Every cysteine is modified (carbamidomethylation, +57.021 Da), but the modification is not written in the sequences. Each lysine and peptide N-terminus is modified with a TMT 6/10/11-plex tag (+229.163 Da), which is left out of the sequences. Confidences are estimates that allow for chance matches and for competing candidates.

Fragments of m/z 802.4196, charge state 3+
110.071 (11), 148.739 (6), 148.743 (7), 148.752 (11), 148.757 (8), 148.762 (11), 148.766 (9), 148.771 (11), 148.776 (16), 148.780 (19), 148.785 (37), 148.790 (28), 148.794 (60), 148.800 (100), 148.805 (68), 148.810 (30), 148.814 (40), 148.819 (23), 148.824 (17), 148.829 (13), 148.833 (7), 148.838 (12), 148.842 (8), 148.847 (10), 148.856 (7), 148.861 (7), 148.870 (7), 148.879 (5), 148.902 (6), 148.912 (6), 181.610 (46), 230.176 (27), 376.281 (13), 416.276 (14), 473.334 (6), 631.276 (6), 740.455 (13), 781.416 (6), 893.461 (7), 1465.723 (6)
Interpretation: SVPVQHPM(+15.99)YIDGQFVTWR - 60%
Precursor neutral mass: 2404.237 Da
Fragment annotation: 416.276 is b2, 740.455 is b5, 110.071 is imm. H, 893.461 is y7

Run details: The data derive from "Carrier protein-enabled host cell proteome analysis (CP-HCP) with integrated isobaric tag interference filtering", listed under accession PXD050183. The origin of the sample is Escherichia coli. Recorded for this sample: strain: DH5-alpha; material: cell lysate digest; medium: LB broth. enzyme=trypsin. Instrument: Orbitrap Fusion; fragmentation: HCD.